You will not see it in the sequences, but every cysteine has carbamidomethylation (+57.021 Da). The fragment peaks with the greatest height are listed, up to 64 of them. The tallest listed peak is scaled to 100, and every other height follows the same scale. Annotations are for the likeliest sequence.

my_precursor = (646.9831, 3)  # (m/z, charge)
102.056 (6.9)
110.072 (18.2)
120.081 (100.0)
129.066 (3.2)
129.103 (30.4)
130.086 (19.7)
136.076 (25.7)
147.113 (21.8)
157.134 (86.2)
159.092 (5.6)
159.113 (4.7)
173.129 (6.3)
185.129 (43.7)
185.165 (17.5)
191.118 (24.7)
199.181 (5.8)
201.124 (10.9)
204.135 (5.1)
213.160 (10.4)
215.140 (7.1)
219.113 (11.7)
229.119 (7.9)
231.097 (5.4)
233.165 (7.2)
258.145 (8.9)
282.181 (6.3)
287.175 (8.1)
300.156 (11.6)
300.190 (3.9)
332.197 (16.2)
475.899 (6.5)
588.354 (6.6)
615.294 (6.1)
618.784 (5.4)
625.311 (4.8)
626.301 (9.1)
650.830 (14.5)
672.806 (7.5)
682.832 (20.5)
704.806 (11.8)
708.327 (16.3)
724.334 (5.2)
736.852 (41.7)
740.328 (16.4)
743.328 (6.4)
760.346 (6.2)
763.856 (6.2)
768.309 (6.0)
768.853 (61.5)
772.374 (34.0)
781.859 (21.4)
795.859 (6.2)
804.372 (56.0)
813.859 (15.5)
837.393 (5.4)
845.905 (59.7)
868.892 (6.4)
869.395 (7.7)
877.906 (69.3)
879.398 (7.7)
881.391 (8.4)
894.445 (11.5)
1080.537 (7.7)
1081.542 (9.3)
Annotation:
- y1 +K, 147.113
- y4 +RRE, 588.354
- y10(2+), 682.832
- y12(2+) +GD, 768.853
- y13(2+) +A, 804.372
- y14(2+) +F, 877.906
- b2 +AL, 185.129
- b3 +F, 332.197
- y1-H2O, 129.103
- y1-NH3, 130.086
- y2-H2O, 258.145
- y10-CH4SO(2+), 650.830
- y12-CH4SO(2+), 736.852
- y12-NH3(2+), 760.346
- y13-CH4SO(2+), 772.374
- y13-NH3(2+), 795.859
- y14-CH4SO(2+), 845.905
- y14-H2O(2+), 868.892
- y14-NH3(2+), 869.395
- a2, 157.134
- int. AG, 129.066
- int. FA-CO, 191.118
- int. DI-CO, 201.124
- int. FA, 219.113
- int. DI, 229.119
- immonium E, 102.056
- immonium F, 120.081
Match: ALFAGDIEEM(ox)EERREK
Confidence: strong
Calculated mass: 1937.9153 Da | Matched intensity: 69% | Taxon: Homo sapiens | Measured neutral mass: 1937.927 Da | Order not shown by the fragments: A1-L2, G5-D6, I7-E12, R13-E15

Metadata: Sample: Homo sapiens. Recorded for this sample: method: Q Exactive, LC-MS/MS. The digesting enzyme was trypsin. The peptide ions were fragmented by HCD.